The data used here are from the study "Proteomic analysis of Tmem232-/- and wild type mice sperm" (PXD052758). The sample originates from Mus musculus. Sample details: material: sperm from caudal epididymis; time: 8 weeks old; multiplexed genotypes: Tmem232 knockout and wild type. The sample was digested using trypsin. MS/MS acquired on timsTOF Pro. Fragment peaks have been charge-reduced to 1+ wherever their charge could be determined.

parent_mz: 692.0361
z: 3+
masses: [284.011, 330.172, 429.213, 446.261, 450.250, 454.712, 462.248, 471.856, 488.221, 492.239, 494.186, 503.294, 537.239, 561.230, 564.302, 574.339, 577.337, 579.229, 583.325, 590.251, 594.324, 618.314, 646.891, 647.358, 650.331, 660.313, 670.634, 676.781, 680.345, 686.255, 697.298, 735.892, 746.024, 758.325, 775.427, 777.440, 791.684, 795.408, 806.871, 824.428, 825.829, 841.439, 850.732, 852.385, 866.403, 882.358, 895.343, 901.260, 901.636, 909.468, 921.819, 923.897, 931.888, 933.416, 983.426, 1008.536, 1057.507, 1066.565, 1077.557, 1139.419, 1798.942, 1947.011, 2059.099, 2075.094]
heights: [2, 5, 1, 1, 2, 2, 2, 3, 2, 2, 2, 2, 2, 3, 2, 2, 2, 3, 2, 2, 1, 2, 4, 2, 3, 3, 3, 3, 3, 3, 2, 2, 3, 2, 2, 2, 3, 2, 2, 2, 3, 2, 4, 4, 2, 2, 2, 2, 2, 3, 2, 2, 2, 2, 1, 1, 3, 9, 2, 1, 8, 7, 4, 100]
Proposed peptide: KFSELVAPGHVQWMAVFK
Assignment confidence: 90%
Modifications: none
Molecular formula: C99H148N24O23S
Calculated monoisotopic mass: 2073.0870 Da
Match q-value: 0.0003
Protein match: Serine/threonine-protein kinase MRCK beta (Cdc42bpb, Q7TT50)
Location: 1368-1385
Species: Mus musculus
Residues the ladder does not order: K1-F2, S3-E4, L5-A7, P8-H10, W13-A15, V16-K18
Fragment annotation:
- b4, 492.24
- b11++, 583.33
- b12++, 647.36
- y11++, 650.33
- b7, 775.43
- b15++, 841.44
- y7, 909.47
- y8, 1008.54
- b10, 1066.57
- y16, 1798.94